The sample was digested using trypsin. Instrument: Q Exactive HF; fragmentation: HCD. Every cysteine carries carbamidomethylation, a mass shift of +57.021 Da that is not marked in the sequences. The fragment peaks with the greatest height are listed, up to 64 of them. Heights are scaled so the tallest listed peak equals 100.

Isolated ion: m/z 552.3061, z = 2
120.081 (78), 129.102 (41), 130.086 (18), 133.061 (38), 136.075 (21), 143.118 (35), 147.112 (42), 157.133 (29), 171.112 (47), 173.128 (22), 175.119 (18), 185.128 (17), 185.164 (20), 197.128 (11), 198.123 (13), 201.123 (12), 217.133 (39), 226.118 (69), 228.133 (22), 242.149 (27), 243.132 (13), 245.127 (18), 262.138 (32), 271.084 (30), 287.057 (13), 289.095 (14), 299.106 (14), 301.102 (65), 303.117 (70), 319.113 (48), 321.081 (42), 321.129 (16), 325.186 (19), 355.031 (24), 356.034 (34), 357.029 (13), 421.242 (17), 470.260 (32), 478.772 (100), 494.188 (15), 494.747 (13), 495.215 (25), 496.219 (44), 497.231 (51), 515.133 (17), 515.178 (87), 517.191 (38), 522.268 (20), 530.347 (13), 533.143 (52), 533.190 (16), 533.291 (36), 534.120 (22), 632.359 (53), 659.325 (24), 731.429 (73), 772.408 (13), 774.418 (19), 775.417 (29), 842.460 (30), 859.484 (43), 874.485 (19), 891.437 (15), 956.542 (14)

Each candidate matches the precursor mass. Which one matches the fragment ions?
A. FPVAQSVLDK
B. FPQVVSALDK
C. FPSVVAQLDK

B

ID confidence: 99%
Identified fragments:
* 120.08 = immonium F
* 129.10 = y1-H2O+
* 130.09 = y1-NH3+
* 147.11 = y1+
* 217.13 = a2+
* 245.13 = b2+
* 262.14 = y2+
* 325.19 = int PQV
* 421.24 = y8-H2O++
* 470.26 = y9-NH3++
* 478.77 = y9++
* 533.29 = y5+
* 632.36 = y6+
* 731.43 = y7+
* 842.46 = y8-NH3+
* 859.48 = y8+
* 956.54 = y9+